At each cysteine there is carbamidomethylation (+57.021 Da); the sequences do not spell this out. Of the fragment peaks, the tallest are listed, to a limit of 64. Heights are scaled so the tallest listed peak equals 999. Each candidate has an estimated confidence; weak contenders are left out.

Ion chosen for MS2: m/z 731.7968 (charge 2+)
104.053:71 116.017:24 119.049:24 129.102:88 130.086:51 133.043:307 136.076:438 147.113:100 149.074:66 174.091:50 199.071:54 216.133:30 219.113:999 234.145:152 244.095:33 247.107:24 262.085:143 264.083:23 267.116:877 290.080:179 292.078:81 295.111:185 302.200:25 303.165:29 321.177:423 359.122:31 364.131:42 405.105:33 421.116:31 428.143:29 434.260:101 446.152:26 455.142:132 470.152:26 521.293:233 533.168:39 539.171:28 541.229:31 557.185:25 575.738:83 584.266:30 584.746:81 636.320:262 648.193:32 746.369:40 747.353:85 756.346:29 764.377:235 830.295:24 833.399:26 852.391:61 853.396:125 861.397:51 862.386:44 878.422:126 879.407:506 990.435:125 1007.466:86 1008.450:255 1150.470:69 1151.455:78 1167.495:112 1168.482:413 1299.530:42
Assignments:
y1+ +K 147.113
y2+ +S 234.145
y3+ +S 321.177
y4+ +I 434.260
y5+ +S 521.293
y6+ +D 636.320
y7+ +Q 764.377
y8+ +N(deam) 879.407
y9+ +E 1008.450
y10+ +C 1168.482
y10++ 584.746
y11+ +M 1299.530
b2+ +YM 295.111
b3+ +C 455.142
y1-H2O+ 129.102
y1-NH3+ 130.086
y2-H2O+ 216.133
y3-H2O+ 303.165
y7-H2O+ 746.369
y7-NH3+ 747.353
y8-H2O+ 861.397
y8-NH3+ 862.386
y9-H2O+ 990.435
y10-H2O+ 1150.470
y10-NH3+ 1151.455
y10-H2O++ 575.738
a2+ 267.116
N(deam)Q internal 244.095
CE-CO internal 262.085
MC-CO internal 264.083
CE internal 290.080
MC internal 292.078
N(deam)QD internal 359.122
CEN(deam) internal 405.105
N(deam)QDS internal 446.152
CEN(deam)Q internal 533.168
immonium M 104.053
immonium C(cam) 133.043
immonium Y 136.076
Leading candidate: YMCEN(deam)QDSISSK
Probability correct: 98%
Modifications: deamidation on N5 | Bond coverage: 11 of 11 | Measured neutral mass: 1461.579 Da

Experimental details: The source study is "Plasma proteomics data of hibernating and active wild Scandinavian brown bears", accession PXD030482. The sample under study is from Ursus arctos arctos. The sample: material: blood plasma (EDTA); extract: 50K MWCO filter permeate. Digestion was done with trypsin. MS/MS on Q Exactive HF, fragmentation by HCD.